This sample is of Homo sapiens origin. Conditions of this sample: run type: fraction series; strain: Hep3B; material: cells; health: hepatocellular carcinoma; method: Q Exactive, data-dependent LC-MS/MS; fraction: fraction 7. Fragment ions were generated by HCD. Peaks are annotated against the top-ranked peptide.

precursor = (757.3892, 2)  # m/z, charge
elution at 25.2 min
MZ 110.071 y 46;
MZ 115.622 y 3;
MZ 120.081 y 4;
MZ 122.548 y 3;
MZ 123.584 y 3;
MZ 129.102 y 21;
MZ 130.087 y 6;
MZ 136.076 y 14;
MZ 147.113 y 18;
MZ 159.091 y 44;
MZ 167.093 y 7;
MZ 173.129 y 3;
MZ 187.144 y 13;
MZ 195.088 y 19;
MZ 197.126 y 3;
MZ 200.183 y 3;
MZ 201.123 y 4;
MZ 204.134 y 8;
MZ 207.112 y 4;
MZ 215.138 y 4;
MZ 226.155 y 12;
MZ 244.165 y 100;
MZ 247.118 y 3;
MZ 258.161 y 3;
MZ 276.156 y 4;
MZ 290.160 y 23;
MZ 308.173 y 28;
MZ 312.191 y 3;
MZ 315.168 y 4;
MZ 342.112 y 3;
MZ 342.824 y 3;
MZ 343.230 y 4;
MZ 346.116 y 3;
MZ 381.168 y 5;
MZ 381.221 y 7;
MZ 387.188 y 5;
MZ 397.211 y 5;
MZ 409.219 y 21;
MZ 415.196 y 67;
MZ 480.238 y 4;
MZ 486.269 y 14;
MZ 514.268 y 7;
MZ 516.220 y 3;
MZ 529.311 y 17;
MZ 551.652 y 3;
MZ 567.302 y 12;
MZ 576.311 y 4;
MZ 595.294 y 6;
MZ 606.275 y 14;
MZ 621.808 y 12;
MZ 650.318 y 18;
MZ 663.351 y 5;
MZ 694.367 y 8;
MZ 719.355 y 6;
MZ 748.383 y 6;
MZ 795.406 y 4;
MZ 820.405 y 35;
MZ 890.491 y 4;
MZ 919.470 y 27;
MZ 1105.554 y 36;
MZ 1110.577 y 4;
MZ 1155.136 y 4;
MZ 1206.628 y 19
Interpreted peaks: 147.113: y1, 276.156: y2, 606.275: y5, 719.355: y6, 820.405: y7, 919.470: y8, 1105.554: y9, 621.808: y10++, 650.318: y11++, 215.138: b2, 409.219: b4, 595.294: b5, 694.367: b6, 795.406: b7, 129.102: y1-H2O, 130.087: y1-NH3, 387.188: y3-NH3, 197.126: b2-H2O, 890.491: b8-H2O, 187.144: a2, 244.165: a3, 381.221: a4, 567.302: a5, 748.383: parent-H2O++, 167.093: int(GH-CO), 173.129: int(VT-CO), 195.088: int(GH), 201.123: int(VT), 308.173: int(LGH), 381.168: int(GHW), 480.238: int(GHWV), 110.071: imm(H), 159.091: imm(W)
Top hit: TLGHWVTISDQEK, high, 99%
Modified residues: none
Formula: C67H104N18O22
Share of listed intensity explained: 68%
Protein: Synaptojanin-2 (SYNJ2, O15056)
Position in protein: 1471-1483
Taxon: Homo sapiens
Precursor neutral mass: 1512.764 Da